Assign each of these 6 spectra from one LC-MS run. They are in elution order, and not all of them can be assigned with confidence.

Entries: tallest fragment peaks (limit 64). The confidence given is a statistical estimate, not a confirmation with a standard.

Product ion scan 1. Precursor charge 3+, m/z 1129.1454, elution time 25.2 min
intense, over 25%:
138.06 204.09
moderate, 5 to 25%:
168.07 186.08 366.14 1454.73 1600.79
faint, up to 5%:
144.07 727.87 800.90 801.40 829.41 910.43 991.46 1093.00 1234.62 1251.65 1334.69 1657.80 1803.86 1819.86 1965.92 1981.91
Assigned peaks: no ion series assigned
Rank 1: unassigned

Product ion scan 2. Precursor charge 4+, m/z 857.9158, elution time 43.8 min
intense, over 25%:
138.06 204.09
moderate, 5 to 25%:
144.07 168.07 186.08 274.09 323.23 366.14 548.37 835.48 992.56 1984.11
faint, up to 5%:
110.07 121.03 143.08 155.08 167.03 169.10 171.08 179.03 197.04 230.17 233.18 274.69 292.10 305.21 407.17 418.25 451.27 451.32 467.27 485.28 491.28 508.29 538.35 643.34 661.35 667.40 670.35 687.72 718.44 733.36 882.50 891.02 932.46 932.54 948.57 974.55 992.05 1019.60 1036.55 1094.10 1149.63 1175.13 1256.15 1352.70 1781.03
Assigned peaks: y1 = 451.32 | y2 = 538.35 | y3 = 667.40 | y5 = 835.48 | y5++ = 418.25 | y6 = 948.57 | y7 = 1019.60 | ox HexNAc fragment = 138.06 | ox HexNAc fragment = 144.07 | ox HexNAc-2H2O = 168.07 | ox HexNAc-H2O = 186.08 | ox HexNAc = 204.09 | ox HexHexNAc = 366.14 | Y0++ = 891.02 | Y1++ = 992.56 | Y2++ = 1094.10 | Y3++ = 1175.13 | Y4++ = 1256.15 | Y0 = 1781.03 | Y1 = 1984.11 | internal-PA = 169.10 | tag ion = 305.21
Rank 1: [+304.2071]-NETLALPAESK[+304.2071] plus an N-glycan near 1648 Da; its composition is open (highly likely)

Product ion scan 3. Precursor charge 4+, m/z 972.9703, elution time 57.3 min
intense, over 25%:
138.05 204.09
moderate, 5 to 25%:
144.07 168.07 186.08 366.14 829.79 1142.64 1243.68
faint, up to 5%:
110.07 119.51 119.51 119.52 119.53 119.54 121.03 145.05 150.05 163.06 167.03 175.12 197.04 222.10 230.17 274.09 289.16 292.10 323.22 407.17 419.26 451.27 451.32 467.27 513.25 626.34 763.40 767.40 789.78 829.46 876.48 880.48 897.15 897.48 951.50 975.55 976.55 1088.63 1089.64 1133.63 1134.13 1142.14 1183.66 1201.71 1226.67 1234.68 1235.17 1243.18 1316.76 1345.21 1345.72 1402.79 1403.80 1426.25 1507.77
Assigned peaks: no ion series assigned
Rank 1: no confident match

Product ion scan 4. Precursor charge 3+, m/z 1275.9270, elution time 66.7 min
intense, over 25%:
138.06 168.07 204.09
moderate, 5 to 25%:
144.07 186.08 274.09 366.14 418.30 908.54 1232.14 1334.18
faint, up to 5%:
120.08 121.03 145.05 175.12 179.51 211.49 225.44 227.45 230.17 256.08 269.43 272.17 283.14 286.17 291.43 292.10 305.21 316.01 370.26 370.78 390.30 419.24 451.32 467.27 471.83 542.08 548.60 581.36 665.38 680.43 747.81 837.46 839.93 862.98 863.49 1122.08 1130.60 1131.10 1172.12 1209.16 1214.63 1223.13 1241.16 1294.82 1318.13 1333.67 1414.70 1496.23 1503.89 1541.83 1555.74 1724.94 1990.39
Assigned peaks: y1 = 175.12 | y2 = 272.17 | y3 = 419.24 | y5 = 665.38 | y7 = 837.46 | b1 = 418.30 | b2 = 581.36 | b3 = 680.43 | b5 = 908.54 | a1 = 390.30 | ox HexNAc fragment = 138.06 | ox HexNAc fragment = 144.07 | ox HexNAc-2H2O = 168.07 | ox HexNAc-H2O = 186.08 | ox HexNAc = 204.09 | ox HexHexNAc = 366.14 | Y0++ = 1130.60 | Y1++ = 1232.14 | Y2++ = 1333.67 | Y3++ = 1414.70 | F immonium = 120.08 | tag ion = 305.21 | Y0++ isotope = 1131.10 | Y2++ isotope = 1334.18
Rank 1: [+304.2071]-IYVLDGTQNDTAFVFPR carrying about 1566 Da of N-glycan of unsettled composition (highly likely)

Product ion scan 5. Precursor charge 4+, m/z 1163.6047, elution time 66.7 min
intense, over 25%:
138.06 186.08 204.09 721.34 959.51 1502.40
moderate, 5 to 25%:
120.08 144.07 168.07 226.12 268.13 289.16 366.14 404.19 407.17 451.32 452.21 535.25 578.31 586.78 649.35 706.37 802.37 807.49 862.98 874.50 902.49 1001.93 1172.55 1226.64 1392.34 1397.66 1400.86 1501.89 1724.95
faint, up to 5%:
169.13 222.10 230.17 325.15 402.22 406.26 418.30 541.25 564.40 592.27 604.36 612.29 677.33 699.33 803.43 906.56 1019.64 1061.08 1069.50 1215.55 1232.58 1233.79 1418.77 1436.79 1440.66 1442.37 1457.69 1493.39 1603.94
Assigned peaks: y1 = 451.32 | y2 = 564.40 | y4 = 807.49 | y5 = 906.56 | y6 = 1019.64 | y8 = 1233.79 | b1 = 418.30 | ox HexNAc fragment = 138.06 | ox HexNAc fragment = 144.07 | ox HexNAc-2H2O = 168.07 | ox HexNAc-H2O = 186.08 | ox HexNAc = 204.09 | ox HexHexNAc = 366.14 | Y1+++ = 1001.93 | Y0++ = 1400.86 | Y1++ = 1502.40 | Y2++ = 1603.94 | F immonium = 120.08
Rank 1: [+304.2071]-IFLK[+304.2071]EVNDTLLVNELK[+304.2071] with an N-glycan of about 1851 Da, composition not settled (highly likely)

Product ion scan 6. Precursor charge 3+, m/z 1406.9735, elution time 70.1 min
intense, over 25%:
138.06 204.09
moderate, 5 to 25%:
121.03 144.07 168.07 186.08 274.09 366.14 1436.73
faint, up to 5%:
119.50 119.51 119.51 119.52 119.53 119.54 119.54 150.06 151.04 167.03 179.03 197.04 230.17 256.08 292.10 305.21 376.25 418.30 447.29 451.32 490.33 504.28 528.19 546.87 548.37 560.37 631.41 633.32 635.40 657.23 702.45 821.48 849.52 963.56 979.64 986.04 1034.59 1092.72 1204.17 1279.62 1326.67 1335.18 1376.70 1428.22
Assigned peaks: y4 = 504.28 | y5 = 633.32 | y11 = 1279.62 | b1 = 376.25 | b2 = 447.29 | b3 = 560.37 | b4 = 631.41 | b5 = 702.45 | b6 = 849.52 | b7 = 963.56 | b8 = 1034.59 | ox HexNAc fragment = 138.06 | ox HexNAc fragment = 144.07 | ox HexNAc-2H2O = 168.07 | ox HexNAc-H2O = 186.08 | ox HexNAc = 204.09 | ox NeuAc-H2O = 274.09 | ox NeuAc = 292.10 | ox HexHexNAc = 366.14 | ox Hex2HexNAc = 528.19 | ox HexHexNAcNeuAc = 657.23 | Y0++ = 1335.18 | Y1++ = 1436.73 | tag ion = 305.21
Rank 1: [+304.2071]-AALAAFNAQNN[+1548.5448]GSNFQLEEISR selected as M+1 (highly likely)

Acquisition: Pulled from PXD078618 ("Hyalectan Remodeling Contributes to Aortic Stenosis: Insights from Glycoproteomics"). Sampled organism(s): Homo sapiens. Glycoproteomic profiling of human aortic valve leaflets to study extracellular matrix and proteoglycan (hyalectan) remodeling in calcific aortic valve disease. Control valves from transplant donors were compared with noncalcified and calcified regions of diseased valves, multiplexed by TMTpro labelling with a pooled reference channel. Conditions of this sample: material: aortic valve leaflet; extract: guanidine HCl extract, glycopeptide enriched (HILIC-Z); multiplexed groups: control valve, noncalcified and calcified regions of diseased valve, pooled reference. The protease here was trypsin. Spectra were recorded on Orbitrap Ascend using HCD fragmentation.